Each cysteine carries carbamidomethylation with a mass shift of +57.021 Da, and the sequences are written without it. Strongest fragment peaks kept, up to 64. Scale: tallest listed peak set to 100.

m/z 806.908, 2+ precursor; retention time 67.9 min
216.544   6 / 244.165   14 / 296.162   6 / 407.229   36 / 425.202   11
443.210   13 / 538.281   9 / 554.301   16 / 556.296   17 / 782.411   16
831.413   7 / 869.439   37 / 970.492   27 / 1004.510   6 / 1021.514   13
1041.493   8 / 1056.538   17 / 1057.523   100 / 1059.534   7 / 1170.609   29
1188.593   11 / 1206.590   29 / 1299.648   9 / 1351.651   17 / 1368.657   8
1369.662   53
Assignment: ELAEISTSN(deam)LFYPK (strong)
Elemental formula: C74H113N15O25; Bond coverage: 9 of 13; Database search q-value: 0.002; Protein: Merozoite surface protein MSA180 (PF3D7_1014100, Q8IJQ4); Position in protein: 1239-1252
Identified fragments:
216.544   6 = unassigned / 244.165   14 = y2 / 296.162   6 = b3-H2O / 407.229   36 = y3 / 425.202   11 = b4-H2O
443.210   13 = b4 / 538.281   9 = b5-H2O / 554.301   16 = y4 / 556.296   17 = b5 / 782.411   16 = y6
831.413   7 = b8 / 869.439   37 = y7 / 970.492   27 = y8 / 1004.510   6 = unassigned / 1021.514   13 = unassigned
1041.493   8 = b10-H2O / 1056.538   17 = unassigned / 1057.523   100 = y9 / 1059.534   7 = b10 / 1170.609   29 = y10
1188.593   11 = b11-H2O / 1206.590   29 = b11 / 1299.648   9 = y11 / 1351.651   17 = b12-H2O / 1368.657   8 = unassigned
1369.662   53 = b12

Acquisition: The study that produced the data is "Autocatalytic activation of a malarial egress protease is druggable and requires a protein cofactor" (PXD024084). Source species: Plasmodium falciparum 3D7. Experimental condition: material: schizonts (in human erythrocytes); extract: anti-HA immunoprecipitate, SDS-PAGE gel band; fraction: gel band I. Protein cleavage by trypsin. These are CID spectra acquired on Orbitrap Fusion Lumos.